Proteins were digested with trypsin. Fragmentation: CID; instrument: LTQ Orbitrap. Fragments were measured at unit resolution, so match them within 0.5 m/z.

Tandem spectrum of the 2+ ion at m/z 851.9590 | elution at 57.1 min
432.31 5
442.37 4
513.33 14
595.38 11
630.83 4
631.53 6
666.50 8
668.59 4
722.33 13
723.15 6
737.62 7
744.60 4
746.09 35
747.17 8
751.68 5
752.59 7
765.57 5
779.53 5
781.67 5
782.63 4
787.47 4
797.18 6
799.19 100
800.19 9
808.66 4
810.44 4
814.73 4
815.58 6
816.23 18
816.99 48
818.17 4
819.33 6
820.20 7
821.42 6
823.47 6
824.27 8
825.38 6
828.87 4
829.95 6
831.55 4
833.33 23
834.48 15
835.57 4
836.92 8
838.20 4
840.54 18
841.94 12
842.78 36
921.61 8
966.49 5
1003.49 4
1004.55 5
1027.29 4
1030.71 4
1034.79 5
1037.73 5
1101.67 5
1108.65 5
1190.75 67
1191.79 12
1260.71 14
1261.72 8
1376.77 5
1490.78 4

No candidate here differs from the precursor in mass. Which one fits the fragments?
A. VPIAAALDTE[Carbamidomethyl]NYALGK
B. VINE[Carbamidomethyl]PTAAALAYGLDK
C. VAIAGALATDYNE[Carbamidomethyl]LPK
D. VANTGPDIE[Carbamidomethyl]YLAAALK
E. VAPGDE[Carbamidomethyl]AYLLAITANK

Selected: B, VINE[Carbamidomethyl]PTAAALAYGLDK. b and y ions that find a matching peak: 1 for A, 13 for B, 1 for C, 2 for D and 0 for E.

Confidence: probable
Assigned peaks:
ion	m/z
y12	1190.75
precursor-H2O 2+	842.78
y14 2+	746.09
b4	513.33
y12 iso1	1191.79
y5	595.38
y9	921.61
y6	666.50
y13	1376.77
y4	432.31
b10	1037.73
b7-NH3	765.57
y7	779.53
b11	1108.65
y14	1490.78